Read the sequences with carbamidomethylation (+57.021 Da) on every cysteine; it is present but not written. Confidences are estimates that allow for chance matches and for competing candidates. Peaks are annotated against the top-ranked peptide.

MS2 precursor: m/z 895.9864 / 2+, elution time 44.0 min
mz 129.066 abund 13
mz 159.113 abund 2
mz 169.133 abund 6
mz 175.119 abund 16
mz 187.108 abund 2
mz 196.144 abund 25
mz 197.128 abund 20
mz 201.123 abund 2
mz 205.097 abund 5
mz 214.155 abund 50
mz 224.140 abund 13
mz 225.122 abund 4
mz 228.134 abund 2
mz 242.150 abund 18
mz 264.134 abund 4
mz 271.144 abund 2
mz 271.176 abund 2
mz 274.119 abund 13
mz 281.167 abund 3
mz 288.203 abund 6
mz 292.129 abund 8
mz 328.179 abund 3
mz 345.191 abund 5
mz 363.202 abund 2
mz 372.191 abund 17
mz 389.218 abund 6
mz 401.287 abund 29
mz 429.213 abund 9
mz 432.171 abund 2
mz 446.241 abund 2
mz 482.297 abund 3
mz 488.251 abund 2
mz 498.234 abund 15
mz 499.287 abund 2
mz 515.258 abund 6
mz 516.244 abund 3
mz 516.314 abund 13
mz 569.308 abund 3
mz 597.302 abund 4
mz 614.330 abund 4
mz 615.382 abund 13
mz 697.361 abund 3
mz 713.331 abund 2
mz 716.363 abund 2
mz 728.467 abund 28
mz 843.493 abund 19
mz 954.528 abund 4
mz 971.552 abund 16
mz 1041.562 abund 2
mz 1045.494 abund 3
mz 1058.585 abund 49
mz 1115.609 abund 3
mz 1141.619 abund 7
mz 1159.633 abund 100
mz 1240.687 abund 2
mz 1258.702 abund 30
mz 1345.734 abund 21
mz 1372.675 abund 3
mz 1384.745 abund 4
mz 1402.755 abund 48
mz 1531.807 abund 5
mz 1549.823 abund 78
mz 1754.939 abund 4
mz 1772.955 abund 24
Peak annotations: 175.119 is y1 +R, 288.203 is y2 +I, 401.287 is y3 +I, 516.314 is y4 +D, 615.382 is y5 +V, 728.467 is y6 +I, 843.493 is y7 +D, 971.552 is y8 +Q, 1058.585 is y9 +S, 1159.633 is y10 +T, 1258.702 is y11 +V, 1345.734 is y12 +S, 1402.755 is y13 +G, 1549.823 is y14 +F, 242.150 is b2 +QI, 389.218 is b3 +F, 446.241 is b4 +G, 271.176 is y2-NH3, 499.287 is y4-NH3, 954.528 is y8-NH3, 1041.562 is y9-NH3, 1141.619 is y10-H2O, 1240.687 is y11-H2O, 1384.745 is y13-H2O, 1531.807 is y14-H2O, 224.140 is b2-H2O, 225.122 is b2-NH3, 372.191 is b3-NH3, 429.213 is b4-NH3, 515.258 is b5-H2O, 516.244 is b5-NH3, 614.330 is b6-H2O, 716.363 is b7-NH3, 1045.494 is b10-H2O, 1372.675 is b13-H2O, 214.155 is a2, 159.113 is SV-CO internal, 187.108 is SV internal, 201.123 is VT internal, 205.097 is FG internal, 274.119 is FGS-H2O internal, 292.129 is FGS internal, 432.171 is TSQD internal
Peptide call: QIFGSVTSQDIVDIIR (99%)
Modified residues: none; Mass error: +0.5 ppm; Intensity explained: 82%; Bond coverage: 14 of 15; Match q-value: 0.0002; Order taken from the database: Q1-I2

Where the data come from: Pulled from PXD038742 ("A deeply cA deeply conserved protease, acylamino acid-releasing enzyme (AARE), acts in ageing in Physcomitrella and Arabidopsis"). Sample conditions: organism: Physcomitrella patens. Proteins were digested with trypsin. Acquired on Q Exactive.